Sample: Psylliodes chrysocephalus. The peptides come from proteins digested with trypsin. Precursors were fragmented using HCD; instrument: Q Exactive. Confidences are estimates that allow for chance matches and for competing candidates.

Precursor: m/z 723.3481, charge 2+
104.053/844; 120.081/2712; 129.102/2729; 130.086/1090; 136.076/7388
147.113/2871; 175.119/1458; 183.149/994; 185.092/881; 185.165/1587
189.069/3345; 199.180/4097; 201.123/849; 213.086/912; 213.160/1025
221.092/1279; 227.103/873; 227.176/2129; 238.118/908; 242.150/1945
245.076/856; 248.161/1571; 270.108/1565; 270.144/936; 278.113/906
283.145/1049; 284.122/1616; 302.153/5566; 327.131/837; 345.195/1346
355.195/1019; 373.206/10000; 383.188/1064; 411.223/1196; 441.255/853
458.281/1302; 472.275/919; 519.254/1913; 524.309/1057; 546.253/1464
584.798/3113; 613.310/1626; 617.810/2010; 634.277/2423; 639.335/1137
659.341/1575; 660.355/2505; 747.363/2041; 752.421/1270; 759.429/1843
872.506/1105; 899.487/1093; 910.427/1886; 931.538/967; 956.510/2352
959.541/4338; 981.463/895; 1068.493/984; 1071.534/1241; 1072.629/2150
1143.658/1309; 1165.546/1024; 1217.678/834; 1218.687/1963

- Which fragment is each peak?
  - 147.113: y1
- 248.161: y2
- 411.223: y3
- 524.309: y4
- 639.335: y5
- 752.421: y6
- 899.487: y7
- 956.510: y8
- 1071.534: y9
- 584.798: y10^2
- 613.310: y11^2
- 221.092: b2
- 278.113: b3
- 129.102: y1-H2O
- 130.086: y1-NH3
- 270.108: internal GPN[Deamidated]
- 327.131: internal GGPN[Deamidated]
- 120.081: F immonium
- 136.076: Y immonium

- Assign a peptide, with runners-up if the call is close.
  YGGPN[Deamidated]GFLDLYTK
Match probability: 0.99
Also possible: none

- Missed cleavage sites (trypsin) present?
  Zero.